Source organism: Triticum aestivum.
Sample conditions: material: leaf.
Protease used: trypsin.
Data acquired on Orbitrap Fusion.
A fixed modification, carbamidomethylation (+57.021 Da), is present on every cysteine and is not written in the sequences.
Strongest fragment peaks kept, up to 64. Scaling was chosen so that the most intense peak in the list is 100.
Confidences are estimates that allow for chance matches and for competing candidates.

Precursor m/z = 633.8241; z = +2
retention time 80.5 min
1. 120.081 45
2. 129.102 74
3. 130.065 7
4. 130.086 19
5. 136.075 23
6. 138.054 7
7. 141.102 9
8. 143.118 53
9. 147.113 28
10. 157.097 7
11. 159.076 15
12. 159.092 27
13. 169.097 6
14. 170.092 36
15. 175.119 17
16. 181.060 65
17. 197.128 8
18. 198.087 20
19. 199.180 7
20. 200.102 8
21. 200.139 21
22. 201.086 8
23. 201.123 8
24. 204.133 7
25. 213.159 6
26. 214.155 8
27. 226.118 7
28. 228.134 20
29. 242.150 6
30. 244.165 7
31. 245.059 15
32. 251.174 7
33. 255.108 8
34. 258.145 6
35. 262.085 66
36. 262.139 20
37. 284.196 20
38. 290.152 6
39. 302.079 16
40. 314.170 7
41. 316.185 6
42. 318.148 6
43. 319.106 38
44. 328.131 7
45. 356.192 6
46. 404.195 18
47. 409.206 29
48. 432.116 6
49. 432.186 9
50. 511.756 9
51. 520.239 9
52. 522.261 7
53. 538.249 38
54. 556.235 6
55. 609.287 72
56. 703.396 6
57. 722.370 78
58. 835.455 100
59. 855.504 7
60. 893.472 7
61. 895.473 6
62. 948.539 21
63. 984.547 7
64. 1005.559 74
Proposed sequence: NM[Oxidation]GLLLAEFDK (99%)
Chemical formula: C56H91N13O18S; Intensity explained: 63%; Observed mass: 1265.634 Da; Residues whose order the peaks leave open: N1-M2
Matched peaks: 120.081 = imm F; 129.102 = y(1)-H2O; 130.086 = y(1)-NH3; 147.113 = y(1); 198.087 = b(2)-CH4SO; 201.086 = internal AE; 245.059 = b(2)-NH3; 255.108 = b(3)-CH4SO; 262.085 = b(2); 262.139 = y(2); 284.196 = internal GLL; 302.079 = b(3)-NH3; 314.170 = internal LAE; 318.148 = internal M[Oxidation]GL; 319.106 = b(3); 404.195 = a(4); 409.206 = y(3); 432.186 = b(4); 520.239 = y(4)-H2O; 538.249 = y(4); 609.287 = y(5); 722.370 = y(6); 835.455 = y(7); 948.539 = y(8); 1005.559 = y(9)